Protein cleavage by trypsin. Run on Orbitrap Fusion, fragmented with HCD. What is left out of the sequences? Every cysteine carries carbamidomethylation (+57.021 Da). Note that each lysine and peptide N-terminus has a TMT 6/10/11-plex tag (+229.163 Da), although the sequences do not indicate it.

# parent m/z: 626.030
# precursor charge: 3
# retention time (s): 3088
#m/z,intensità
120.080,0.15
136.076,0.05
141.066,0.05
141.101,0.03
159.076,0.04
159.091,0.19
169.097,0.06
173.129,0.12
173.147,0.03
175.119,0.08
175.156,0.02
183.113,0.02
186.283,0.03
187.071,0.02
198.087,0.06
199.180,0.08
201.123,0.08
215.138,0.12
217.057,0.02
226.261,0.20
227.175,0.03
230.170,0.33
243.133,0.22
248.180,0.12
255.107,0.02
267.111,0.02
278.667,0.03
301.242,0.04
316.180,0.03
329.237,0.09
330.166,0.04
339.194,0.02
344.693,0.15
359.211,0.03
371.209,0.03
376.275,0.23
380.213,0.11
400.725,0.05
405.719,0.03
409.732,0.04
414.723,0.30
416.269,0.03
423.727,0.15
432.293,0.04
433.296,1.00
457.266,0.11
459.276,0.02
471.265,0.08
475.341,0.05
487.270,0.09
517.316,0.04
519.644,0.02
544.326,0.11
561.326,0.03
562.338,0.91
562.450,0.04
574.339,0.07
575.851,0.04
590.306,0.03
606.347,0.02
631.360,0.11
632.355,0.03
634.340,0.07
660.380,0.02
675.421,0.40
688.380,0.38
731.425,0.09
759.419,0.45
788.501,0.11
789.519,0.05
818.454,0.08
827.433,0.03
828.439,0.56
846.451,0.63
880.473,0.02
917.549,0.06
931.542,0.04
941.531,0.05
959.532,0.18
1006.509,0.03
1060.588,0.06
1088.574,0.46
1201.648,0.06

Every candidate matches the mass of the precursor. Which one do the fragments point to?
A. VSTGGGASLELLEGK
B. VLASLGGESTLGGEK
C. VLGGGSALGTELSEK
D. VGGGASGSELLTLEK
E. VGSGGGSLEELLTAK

A fits best. Ion matches (b and y): 18 for A, 3 for B, 3 for C, 2 for D and 2 for E.

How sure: almost certain
Annotation: int. TG-18 141.066, int. TG 159.076, int. SL-28 173.129, int. SL-18 183.113, int. EG 187.071, int. LL-28 199.180, int. SL 201.123, int. LE-28 215.138, int. LL 227.175, cleaved tag 230.170, int. LE 243.133, a1 301.242, b1 329.237, int. SLE 330.166, y1 376.275, b2 416.269, y2 433.296, y6^2 459.276, b3 517.316, y3-18 544.326, y3 562.338, b4 574.339, b5 631.360, y4 675.421, b6 688.380, a7 731.425, b7 759.419, y5 788.501, a8 818.454, b8-18 828.439, b8 846.451, y6 917.549, a9 931.542, b9-18 941.531, b9 959.532, b10 1088.574, b11 1201.648